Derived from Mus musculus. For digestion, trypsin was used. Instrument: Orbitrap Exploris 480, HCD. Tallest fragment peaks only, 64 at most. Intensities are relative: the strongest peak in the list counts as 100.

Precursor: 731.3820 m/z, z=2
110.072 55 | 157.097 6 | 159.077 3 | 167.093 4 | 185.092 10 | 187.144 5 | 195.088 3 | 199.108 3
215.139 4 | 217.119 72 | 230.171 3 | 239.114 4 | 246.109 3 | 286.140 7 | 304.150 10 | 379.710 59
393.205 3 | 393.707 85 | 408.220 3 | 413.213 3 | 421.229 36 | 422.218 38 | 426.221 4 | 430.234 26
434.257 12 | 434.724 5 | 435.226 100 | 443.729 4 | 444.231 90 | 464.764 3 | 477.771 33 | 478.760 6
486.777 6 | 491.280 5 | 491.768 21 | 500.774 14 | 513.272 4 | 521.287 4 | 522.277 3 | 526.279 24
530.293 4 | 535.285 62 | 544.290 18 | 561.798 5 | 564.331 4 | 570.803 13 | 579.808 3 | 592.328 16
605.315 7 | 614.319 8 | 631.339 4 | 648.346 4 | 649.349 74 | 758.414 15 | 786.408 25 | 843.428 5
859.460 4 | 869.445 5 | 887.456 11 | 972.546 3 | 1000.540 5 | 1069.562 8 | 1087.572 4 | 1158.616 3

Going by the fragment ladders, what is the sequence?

The 2+ precursor at m/z 731.3820 corresponds to a neutral mass of 1460.749 Da.

b ions in order from the N-terminus, measured from a proton (1.007):
b1 434.257: +433.250 = E with the terminal +304.21
b2 491.280: +57.023 = G
b3 592.328: +101.048 = T
b4 649.349: +57.021 = G
b5 786.408: +137.059 = H
b6 887.456: +101.048 = T
b7 1000.540: +113.084 = L/I
b8 1087.572: +87.032 = S
b9 1158.616: +71.044 = A
What is left from the last b ion to MH+ less water: 285.13 = a gap (could be E + R, or V + W, in either order)

Together the steps give [TMTpro]-EGTGHTLSA(285.13 Da), with each open stretch written as its mass. L = Leu or Ile.

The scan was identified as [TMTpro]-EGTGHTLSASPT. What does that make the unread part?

285.13: SPT, 285.132 by calculation
The whole peptide comes to 1460.743 Da, against 1460.749 measured.

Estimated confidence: 0.99
Fragment ions: 435.226 -> b6-H2O(2+), 444.231 -> b6(2+), 649.349 -> b4, 217.119 -> y2, 535.285 -> b8-H2O(2+), 110.072 -> imm H, 786.408 -> b5, 491.768 -> b7-H2O(2+), 544.290 -> b8(2+), 592.328 -> b3, 758.414 -> a5, 500.774 -> b7(2+), 570.803 -> b9-H2O(2+), 434.257 -> b1, 887.456 -> b6, 304.150 -> y3, 185.092 -> int(SP), 614.319 -> b10-H2O(2+), 1069.562 -> b8-H2O, 286.140 -> y3-H2O, 157.097 -> int(SP-CO), 187.144 -> int(TL-CO), 1000.540 -> b7, 869.445 -> b6-H2O, 491.280 -> b2, 631.339 -> b4-H2O, 215.139 -> int(TL), 1087.572 -> b8, 859.460 -> a6, 564.331 -> a3, 167.093 -> int(GH-CO), 239.114 -> int(HT), 199.108 -> y2-H2O, 195.088 -> int(GH), 159.077 -> int(GT), 246.109 -> int(SAS), 972.546 -> a7, 579.808 -> b9(2+), 1158.616 -> b9